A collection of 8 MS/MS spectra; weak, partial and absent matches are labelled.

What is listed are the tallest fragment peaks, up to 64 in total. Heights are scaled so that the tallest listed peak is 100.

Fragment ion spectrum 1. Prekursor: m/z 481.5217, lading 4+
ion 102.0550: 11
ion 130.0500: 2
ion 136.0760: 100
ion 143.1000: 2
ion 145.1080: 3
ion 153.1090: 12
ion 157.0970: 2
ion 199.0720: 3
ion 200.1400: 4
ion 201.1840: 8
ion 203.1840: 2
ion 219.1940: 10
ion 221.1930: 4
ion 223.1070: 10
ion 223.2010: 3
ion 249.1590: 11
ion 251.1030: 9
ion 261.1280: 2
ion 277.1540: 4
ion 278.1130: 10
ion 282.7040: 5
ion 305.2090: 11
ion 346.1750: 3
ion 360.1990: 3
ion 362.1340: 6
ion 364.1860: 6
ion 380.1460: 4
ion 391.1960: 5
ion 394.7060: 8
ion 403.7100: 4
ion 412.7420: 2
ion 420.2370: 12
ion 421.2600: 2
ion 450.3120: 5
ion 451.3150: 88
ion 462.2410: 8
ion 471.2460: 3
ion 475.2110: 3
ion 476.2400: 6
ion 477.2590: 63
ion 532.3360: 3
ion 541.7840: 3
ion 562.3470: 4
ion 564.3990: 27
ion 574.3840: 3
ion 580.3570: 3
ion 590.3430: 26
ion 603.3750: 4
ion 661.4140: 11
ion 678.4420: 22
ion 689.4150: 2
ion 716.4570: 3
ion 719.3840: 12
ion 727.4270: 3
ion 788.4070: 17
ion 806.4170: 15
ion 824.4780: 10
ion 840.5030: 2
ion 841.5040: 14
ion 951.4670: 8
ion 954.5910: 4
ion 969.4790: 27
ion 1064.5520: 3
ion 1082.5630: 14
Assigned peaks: {"102.0550": "E immonium", "136.0760": "Y immonium", "223.1070": "int. SY-28", "249.1590": "int. YL-28", "251.1030": "int. SY", "277.1540": "int. YL", "278.1130": "int. YN", "282.7040": "y2(2+)", "305.2090": "whole tag", "346.1750": "int. SYL-18", "362.1340": "int. ESY-18", "364.1860": "int. SYL", "380.1460": "int. ESY", "391.1960": "int. LYN", "412.7420": "y4-17(2+)", "420.2370": "b1", "421.2600": "y4(2+)", "451.3150": "y1", "477.2590": "b2", "562.3470": "a3", "564.3990": "y2", "590.3430": "b3", "661.4140": "y3-17", "678.4420": "y3", "719.3840": "b4", "788.4070": "b5-18", "806.4170": "b5", "824.4780": "y4-17", "841.5040": "y4", "951.4670": "b6-18", "954.5910": "y5", "969.4790": "b6", "1064.5520": "b7-18", "1082.5630": "b7"}
Shortlist:
1) [+304.2054]-N[+0.9840]GLESYLYNLK[+304.2054] | high, 99%
Precursor mass error: -1.7 ppm | Intensity explained: 83% | Cleavages seen: 10 of 10 | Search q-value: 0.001 | Measured neutral mass: 1922.058 Da | Residues whose order the peaks leave open: none

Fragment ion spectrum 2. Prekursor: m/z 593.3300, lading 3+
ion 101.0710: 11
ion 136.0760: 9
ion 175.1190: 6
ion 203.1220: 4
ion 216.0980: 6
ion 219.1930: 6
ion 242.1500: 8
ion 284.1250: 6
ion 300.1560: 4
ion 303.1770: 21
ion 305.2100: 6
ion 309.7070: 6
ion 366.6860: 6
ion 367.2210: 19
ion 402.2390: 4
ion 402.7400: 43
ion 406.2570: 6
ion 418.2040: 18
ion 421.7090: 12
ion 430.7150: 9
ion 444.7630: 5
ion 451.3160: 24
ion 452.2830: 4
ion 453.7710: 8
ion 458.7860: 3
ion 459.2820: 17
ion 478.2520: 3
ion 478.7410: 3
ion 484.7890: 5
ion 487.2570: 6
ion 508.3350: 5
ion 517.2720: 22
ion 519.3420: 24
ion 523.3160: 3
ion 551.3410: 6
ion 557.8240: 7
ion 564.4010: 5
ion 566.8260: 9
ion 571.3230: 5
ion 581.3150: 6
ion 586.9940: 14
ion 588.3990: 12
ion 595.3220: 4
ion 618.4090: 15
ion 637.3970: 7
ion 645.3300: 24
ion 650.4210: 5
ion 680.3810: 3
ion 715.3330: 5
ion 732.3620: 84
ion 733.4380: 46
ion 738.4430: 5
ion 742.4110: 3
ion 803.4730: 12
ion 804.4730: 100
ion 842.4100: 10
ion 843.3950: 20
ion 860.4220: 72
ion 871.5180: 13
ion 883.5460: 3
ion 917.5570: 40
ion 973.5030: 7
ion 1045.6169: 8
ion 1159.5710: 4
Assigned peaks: {"101.0710": "Q immonium", "175.1190": "y1", "216.0980": "int. QS", "242.1500": "int. LQ", "300.1560": "int. DAL", "303.1770": "y2", "305.2100": "whole tag", "366.6860": "y6(2+)", "406.2570": "b1", "418.2040": "y3", "421.7090": "y7-18(2+)", "430.7150": "y7(2+)", "478.2520": "y8-18(2+)", "478.7410": "y8-17(2+)", "487.2570": "y8(2+)", "517.2720": "y4", "519.3420": "b2", "586.9940": "precursor-18(3+)", "618.4090": "b3", "645.3300": "y5", "715.3330": "y6-17", "732.3620": "y6", "733.4380": "b4", "804.4730": "b5", "842.4100": "y7-18", "843.3950": "y7-17", "860.4220": "y7", "917.5570": "b6", "973.5030": "y8", "1045.6169": "b7", "1159.5710": "y10"}
Shortlist:
1) [+304.2054]-TLVDALQSQVDQR selected as M+1 | high, 99%
Intensity explained: 69% | Cleavages seen: 12 of 12 | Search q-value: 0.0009 | Measured neutral mass: 1776.968 Da (M+1 peak) | Residues whose order the peaks leave open: none

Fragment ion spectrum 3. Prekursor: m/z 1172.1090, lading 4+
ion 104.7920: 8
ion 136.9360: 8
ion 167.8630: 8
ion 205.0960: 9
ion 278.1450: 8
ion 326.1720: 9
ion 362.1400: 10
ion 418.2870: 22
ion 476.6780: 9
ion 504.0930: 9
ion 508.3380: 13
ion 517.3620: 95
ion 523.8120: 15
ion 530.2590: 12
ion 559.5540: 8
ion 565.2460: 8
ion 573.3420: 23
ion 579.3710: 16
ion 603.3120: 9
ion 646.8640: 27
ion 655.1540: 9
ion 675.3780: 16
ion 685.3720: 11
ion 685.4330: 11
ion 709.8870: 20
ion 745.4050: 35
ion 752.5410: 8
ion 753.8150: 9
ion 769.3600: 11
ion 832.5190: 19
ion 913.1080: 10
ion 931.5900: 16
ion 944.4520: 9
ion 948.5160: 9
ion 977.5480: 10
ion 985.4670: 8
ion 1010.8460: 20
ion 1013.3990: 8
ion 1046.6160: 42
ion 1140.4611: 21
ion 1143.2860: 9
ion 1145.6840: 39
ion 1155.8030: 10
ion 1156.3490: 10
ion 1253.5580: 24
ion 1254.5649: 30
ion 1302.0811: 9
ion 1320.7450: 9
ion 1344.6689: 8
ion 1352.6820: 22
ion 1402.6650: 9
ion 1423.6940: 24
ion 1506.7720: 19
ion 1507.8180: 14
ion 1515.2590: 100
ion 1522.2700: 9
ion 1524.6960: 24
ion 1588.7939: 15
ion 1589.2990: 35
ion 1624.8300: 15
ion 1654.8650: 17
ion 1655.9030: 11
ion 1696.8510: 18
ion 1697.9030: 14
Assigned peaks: {"326.1720": "int. PEV", "517.3620": "b2", "530.2590": "int. PAFVD", "832.5190": "b5", "931.5900": "b6", "1046.6160": "b7", "1140.4611": "y9", "1145.6840": "b8", "1253.5580": "y10", "1254.5649": "y10 13C", "1320.7450": "b19(2+)", "1352.6820": "y20(2+)", "1507.8180": "b12", "1515.2590": "y23(2+)", "1524.6960": "y13", "1588.7939": "y24(2+)", "1589.2990": "y24(2+) 13C", "1654.8650": "b13"}
Shortlist:
1) [+304.2054]-LVPAFVDVM[+15.9949]GSAFPEVVEK[+304.2054]QEYVTGIIQEEEESFSR selected as M+2 | fairly high, 90%
Intensity explained: 48% | Cleavages seen: 12 of 35 | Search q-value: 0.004 | Measured neutral mass: 4684.407 Da (M+2 peak) | Residues whose order the peaks leave open: L1-V2, P3-F5, M9-A12, P14-V16, V17-K19, Q20-V23, T24-I26, Q28-R36

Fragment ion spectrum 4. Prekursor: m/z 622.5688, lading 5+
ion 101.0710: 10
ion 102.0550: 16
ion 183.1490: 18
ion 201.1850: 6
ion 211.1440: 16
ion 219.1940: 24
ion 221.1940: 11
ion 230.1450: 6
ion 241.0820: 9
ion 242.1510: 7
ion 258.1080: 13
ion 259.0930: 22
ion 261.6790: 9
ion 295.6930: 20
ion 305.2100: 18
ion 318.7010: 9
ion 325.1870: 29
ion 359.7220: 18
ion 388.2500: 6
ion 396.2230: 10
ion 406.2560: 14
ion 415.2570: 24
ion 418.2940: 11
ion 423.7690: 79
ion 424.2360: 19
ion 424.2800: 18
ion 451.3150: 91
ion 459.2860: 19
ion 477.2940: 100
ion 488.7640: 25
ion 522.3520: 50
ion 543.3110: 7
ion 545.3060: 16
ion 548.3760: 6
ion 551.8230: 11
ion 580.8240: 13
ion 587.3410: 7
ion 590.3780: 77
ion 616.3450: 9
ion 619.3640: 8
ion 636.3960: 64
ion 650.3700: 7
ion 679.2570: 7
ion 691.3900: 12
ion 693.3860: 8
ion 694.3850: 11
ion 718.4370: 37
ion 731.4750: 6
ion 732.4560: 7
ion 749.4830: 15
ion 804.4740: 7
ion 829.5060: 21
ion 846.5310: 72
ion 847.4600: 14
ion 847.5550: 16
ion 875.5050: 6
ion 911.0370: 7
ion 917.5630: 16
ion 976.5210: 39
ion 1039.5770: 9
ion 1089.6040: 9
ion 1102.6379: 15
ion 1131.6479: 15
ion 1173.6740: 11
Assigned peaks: {"101.0710": "Q immonium", "102.0550": "E immonium", "183.1490": "int. PL-28", "211.1440": "int. PL", "241.0820": "int. EE-18", "258.1080": "int. QE", "259.0930": "int. EE", "261.6790": "y2(2+)", "305.2100": "whole tag", "318.7010": "y3(2+)", "325.1870": "int. PLN", "396.2230": "int. APLN", "406.2560": "b1", "415.2570": "y5-17(2+)", "423.7690": "y5(2+)", "451.3150": "y1", "459.2860": "y6(2+)", "477.2940": "b2", "522.3520": "y2", "590.3780": "b3", "619.3640": "y3-17", "636.3960": "y3", "691.3900": "int. K[+304.2054]EE", "718.4370": "b4", "732.4560": "y4-17", "749.4830": "y4", "804.4740": "int. LK[+304.2054]EE", "829.5060": "y5-17", "846.5310": "y5", "917.5630": "y6", "976.5210": "b6", "1039.5770": "b13(2+)", "1089.6040": "b7", "1131.6479": "b15(2+)"}
Shortlist:
1) [+304.2054]-TAIQEEIANLK[+304.2054]EELAPLNAK[+304.2054] selected as M+1 | high, 98%
Intensity explained: 74% | Cleavages seen: 13 of 19 | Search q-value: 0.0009 | Measured neutral mass: 3107.808 Da (M+1 peak) | Residues whose order the peaks leave open: A8-E13

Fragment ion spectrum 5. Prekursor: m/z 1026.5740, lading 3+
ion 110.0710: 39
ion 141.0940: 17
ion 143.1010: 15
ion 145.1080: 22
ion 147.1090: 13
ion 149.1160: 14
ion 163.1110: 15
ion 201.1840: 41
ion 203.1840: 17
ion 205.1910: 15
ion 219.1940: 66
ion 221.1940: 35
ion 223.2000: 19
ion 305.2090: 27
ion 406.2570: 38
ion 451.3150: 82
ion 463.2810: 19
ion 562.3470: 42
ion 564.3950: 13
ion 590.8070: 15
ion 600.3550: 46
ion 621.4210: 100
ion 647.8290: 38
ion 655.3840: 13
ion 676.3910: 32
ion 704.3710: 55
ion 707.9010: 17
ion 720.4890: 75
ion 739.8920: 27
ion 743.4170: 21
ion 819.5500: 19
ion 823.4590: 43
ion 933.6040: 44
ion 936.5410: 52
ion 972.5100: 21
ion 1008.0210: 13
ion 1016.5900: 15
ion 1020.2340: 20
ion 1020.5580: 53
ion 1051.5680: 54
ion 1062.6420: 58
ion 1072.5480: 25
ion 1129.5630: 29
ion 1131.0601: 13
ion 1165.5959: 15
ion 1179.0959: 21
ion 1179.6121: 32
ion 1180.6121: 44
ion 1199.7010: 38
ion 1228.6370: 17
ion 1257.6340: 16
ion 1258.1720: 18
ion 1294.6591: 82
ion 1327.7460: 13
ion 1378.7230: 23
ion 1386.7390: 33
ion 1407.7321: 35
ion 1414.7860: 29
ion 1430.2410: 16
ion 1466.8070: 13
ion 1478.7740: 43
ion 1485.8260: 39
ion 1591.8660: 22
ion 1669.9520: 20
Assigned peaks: {"110.0710": "H immonium", "305.2090": "whole tag", "406.2570": "b1", "451.3150": "y1", "463.2810": "b2", "562.3470": "b3", "564.3950": "y2", "600.3550": "y8(2+)", "621.4210": "y3", "655.3840": "y9-18(2+)", "676.3910": "b4", "707.9010": "y10(2+)", "720.4890": "y4", "743.4170": "y11(2+)", "819.5500": "y5", "823.4590": "b5", "933.6040": "y6", "936.5410": "b6", "1008.0210": "b16(2+)", "1020.2340": "precursor-18(3+)", "1020.5580": "precursor-17(3+)", "1051.5680": "b7", "1062.6420": "y7", "1072.5480": "b17(2+)", "1129.5630": "b18(2+)", "1179.0959": "b19(2+)", "1180.6121": "b8", "1199.7010": "y8", "1228.6370": "b20(2+)", "1258.1720": "y20(2+)", "1294.6591": "b9", "1327.7460": "y9", "1407.7321": "b10", "1414.7860": "y10", "1478.7740": "b11", "1485.8260": "y11", "1591.8660": "b12", "1669.9520": "y13"}
Shortlist:
1) [+304.2054]-TGVNFLDENIAIASQHENVVGLK[+304.2054] selected as M+1 | high, 99%
Intensity explained: 69% | Cleavages seen: 22 of 22 | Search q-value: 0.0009 | Measured neutral mass: 3076.700 Da (M+1 peak) | Residues whose order the peaks leave open: none

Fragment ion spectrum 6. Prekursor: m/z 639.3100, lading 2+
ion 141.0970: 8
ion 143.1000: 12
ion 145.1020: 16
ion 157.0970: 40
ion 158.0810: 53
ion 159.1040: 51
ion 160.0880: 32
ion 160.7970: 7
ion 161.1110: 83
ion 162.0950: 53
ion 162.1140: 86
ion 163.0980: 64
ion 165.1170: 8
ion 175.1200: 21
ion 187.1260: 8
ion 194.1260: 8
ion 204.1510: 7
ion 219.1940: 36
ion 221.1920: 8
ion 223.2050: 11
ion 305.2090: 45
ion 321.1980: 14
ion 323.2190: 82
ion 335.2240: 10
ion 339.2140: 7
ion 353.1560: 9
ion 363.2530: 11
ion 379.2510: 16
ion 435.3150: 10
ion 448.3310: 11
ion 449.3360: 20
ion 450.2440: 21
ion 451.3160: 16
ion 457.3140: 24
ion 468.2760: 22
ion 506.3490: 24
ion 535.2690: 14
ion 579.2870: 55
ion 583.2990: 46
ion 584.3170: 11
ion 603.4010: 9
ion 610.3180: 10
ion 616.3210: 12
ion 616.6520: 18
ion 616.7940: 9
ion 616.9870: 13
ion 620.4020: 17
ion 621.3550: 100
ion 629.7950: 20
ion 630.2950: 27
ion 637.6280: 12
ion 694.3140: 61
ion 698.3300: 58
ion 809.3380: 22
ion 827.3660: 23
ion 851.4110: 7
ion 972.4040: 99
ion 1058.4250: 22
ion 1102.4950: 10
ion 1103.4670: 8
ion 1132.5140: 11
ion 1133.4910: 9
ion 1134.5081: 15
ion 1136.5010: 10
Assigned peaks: {"175.1200": "y1", "305.2090": "whole tag", "450.2440": "y3", "468.2760": "b1", "579.2870": "y4", "583.2990": "b2", "629.7950": "precursor-18(2+)", "630.2950": "precursor-17(2+)", "694.3140": "y5", "698.3300": "b3", "809.3380": "y6", "827.3660": "b4", "1102.4950": "b6"}
Shortlist:
1) [+304.2054]-YDDEFQR selected as M+1 | fairly high, 95%
Intensity explained: 26% | Cleavages seen: 5 of 6 | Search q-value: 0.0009 | Measured neutral mass: 1276.605 Da (M+1 peak) | Residues whose order the peaks leave open: F5-Q6

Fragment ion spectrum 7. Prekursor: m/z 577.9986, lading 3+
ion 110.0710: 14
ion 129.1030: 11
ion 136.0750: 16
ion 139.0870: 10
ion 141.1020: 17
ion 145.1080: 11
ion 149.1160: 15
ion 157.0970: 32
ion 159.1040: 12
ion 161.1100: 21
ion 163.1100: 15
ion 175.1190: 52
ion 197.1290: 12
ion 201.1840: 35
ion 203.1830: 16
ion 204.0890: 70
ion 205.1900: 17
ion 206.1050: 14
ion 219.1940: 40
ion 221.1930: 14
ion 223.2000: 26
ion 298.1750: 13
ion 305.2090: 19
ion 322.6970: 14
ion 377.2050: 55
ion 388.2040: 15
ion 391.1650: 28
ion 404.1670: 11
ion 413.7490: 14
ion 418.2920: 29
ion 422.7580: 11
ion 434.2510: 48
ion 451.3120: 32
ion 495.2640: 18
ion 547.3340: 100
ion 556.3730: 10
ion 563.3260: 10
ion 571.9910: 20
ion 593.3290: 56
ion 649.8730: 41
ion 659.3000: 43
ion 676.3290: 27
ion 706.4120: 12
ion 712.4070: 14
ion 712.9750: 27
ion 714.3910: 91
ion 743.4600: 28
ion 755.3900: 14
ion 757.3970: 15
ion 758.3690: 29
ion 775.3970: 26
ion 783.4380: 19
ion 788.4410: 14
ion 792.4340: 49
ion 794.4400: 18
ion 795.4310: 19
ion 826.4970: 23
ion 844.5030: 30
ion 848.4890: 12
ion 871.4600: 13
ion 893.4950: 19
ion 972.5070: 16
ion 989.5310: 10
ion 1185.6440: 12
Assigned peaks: {"175.1190": "y1", "298.1750": "int. PVT", "305.2090": "whole tag", "388.2040": "y7(2+)", "434.2510": "b1", "495.2640": "y9(2+)", "547.3340": "b2", "571.9910": "precursor-18(3+)", "593.3290": "y11(2+)", "649.8730": "y12(2+)", "659.3000": "y6-17", "676.3290": "y6", "743.4600": "b4", "758.3690": "y7-17", "775.3970": "y7", "826.4970": "b5-18", "844.5030": "b5", "871.4600": "y8-17", "972.5070": "y9-17", "989.5310": "y9", "1185.6440": "y11"}
Shortlist:
1) [+304.2054]-ELPVTLVCAGNRR | high, 99%
Precursor mass error: -1.6 ppm | Intensity explained: 40% | Cleavages seen: 7 of 12 | Measured neutral mass: 1730.974 Da | Residues whose order the peaks leave open: P3-V4, C8-R12

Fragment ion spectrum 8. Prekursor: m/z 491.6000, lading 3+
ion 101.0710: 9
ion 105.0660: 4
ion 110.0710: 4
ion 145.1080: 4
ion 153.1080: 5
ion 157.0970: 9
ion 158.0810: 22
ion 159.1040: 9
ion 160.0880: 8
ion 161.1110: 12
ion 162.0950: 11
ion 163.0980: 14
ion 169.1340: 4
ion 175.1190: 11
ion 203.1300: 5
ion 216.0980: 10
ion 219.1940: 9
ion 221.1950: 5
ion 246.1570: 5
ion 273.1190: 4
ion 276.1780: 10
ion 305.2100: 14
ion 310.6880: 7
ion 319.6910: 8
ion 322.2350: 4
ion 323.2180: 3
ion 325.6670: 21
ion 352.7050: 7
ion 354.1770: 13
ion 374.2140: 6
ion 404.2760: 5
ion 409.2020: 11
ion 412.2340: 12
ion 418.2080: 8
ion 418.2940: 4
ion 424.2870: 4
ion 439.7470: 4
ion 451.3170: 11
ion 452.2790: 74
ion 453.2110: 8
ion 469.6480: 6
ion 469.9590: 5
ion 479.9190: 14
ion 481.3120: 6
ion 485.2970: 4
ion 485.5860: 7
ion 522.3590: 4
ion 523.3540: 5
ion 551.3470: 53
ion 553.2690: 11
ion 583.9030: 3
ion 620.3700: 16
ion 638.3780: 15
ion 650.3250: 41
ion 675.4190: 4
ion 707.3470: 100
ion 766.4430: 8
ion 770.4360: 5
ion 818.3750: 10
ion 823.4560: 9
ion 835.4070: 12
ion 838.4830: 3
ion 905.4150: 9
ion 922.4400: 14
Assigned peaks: {"101.0710": "Q immonium", "175.1190": "y1", "216.0980": "int. SQ", "246.1570": "y2", "273.1190": "int. SQG", "305.2100": "whole tag", "325.6670": "y5(2+)", "354.1770": "y6(2+)", "374.2140": "y3", "418.2080": "y7(2+)", "424.2870": "a1", "452.2790": "b1", "453.2110": "y8-17(2+)", "485.5860": "precursor-18(3+)", "523.3540": "a2", "551.3470": "b2", "620.3700": "b3-18", "638.3780": "b3", "650.3250": "y5", "707.3470": "y6", "766.4430": "b4", "818.3750": "y7-17", "823.4560": "b5", "835.4070": "y7", "905.4150": "y8-17", "922.4400": "y8"}
Shortlist:
1) [+304.2054]-FVSQGP[+15.9949]YQAR | low, 60%
Measured neutral mass: 1471.778 Da

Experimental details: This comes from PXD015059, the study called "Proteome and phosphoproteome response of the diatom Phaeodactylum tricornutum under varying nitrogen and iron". The sample under study is from Phaeodactylum tricornutum. The digestion used trypsin. Source instrument: LTQ Orbitrap Velos.